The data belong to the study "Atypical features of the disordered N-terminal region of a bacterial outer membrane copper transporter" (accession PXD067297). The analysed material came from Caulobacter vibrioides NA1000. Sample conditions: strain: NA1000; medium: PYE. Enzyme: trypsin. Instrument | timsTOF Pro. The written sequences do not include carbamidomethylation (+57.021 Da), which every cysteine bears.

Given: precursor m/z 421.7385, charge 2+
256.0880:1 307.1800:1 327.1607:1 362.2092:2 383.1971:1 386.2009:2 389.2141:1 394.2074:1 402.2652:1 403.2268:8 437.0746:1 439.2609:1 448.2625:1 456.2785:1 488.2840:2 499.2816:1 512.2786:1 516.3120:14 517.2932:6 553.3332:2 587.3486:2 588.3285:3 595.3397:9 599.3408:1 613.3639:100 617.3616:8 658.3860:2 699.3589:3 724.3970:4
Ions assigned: y3 = 403.2268; y4 = 516.3120; y5 = 613.3639; b3 = 327.1607; b5 = 553.3332; y3-NH3 = 386.2009; y4-NH3 = 499.2816; y6-NH3 = 724.3970; y6-H2O^2+ = 362.2092
Rank 1: TQPLLDR (0.90); TPQILDR (0.05)
Mods: none; Monoisotopic mass: 841.4658 Da; Precursor mass error: -3.9 ppm; Matched intensity: 73%; Bond coverage: 4 of 6; Source protein: Lysine--tRNA ligase (lysS, B8GXH3); Neutral mass: 841.462 Da; Specificity: one end was not made by the enzyme